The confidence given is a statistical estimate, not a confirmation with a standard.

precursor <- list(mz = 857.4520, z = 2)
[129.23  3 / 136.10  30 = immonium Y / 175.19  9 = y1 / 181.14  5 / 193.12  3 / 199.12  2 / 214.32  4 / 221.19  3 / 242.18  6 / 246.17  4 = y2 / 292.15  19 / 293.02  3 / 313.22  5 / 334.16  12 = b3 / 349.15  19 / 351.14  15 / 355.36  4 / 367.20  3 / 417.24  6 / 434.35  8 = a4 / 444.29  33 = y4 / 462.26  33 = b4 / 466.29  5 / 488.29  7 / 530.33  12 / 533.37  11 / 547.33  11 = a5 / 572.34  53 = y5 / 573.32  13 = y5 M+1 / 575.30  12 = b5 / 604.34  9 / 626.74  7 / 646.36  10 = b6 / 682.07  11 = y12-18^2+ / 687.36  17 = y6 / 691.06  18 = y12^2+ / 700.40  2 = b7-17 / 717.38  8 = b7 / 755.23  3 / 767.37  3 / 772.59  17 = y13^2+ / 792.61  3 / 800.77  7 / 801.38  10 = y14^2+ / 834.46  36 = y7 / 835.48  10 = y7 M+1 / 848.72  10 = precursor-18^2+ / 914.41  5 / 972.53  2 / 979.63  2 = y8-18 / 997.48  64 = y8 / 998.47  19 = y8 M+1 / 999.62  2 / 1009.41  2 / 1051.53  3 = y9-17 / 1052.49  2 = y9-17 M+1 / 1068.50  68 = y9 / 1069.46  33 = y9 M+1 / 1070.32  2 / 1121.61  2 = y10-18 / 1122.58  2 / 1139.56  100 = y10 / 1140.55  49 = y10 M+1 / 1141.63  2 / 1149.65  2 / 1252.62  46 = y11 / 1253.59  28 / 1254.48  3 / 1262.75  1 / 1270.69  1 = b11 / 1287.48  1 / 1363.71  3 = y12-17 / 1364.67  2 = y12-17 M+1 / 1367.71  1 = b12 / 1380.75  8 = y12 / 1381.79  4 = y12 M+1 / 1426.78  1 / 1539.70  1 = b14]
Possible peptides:
* LGYQLAAYFDKPTAR, probability 0.99
Modifications: none
Molecular formula: C80H120N20O22
Theoretical neutral mass: 1712.8886 Da
Mass error: +0.5 ppm
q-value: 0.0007
Observed mass: 1712.889 Da
Termini: one end was not made by the enzyme
Stretches of unproven order: none

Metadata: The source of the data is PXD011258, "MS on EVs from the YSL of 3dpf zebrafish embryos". Taxon: Danio rerio. Peptides were generated by digestion with trypsin. Note that the data were acquired on LTQ Orbitrap with HCD fragmentation. The fragment scans are low resolution (about ±0.5 m/z).